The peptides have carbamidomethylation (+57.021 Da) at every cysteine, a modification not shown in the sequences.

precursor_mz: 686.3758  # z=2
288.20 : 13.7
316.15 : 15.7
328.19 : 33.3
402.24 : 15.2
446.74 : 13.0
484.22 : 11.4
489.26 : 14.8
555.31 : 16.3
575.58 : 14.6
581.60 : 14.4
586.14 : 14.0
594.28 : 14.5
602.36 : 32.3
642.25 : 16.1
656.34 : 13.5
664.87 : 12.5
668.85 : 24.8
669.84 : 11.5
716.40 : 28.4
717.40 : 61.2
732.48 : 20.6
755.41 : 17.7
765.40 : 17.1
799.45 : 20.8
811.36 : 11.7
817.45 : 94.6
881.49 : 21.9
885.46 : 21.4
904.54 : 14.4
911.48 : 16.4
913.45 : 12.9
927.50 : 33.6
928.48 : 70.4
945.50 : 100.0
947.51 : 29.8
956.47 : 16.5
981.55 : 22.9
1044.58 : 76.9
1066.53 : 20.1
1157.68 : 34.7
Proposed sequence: DVLVQTNISNLR
Certainty: 99%
Formula: C58H102N18O20; Calculated monoisotopic mass: 1370.7518 Da; Mass error: -10.7 ppm; Explained intensity: 55%; Neutral mass: 1370.737 Da
Annotation: y(2)+ at 288.20, y(3)+ at 402.24, y(5)+ at 602.36, y(6)+ at 716.40, y(7)+ at 817.45, y(8)+ at 945.50, y(9)+ at 1044.58, y(10)+ at 1157.68, b(3)+ at 328.19, b(5)+ at 555.31, y(7)-H2O+ at 799.45, y(8)-H2O+ at 927.50, y(8)-NH3+ at 928.48, b(10)-H2O+ at 1066.53

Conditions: The proteins had been digested by trypsin. Acquired on timsTOF Pro.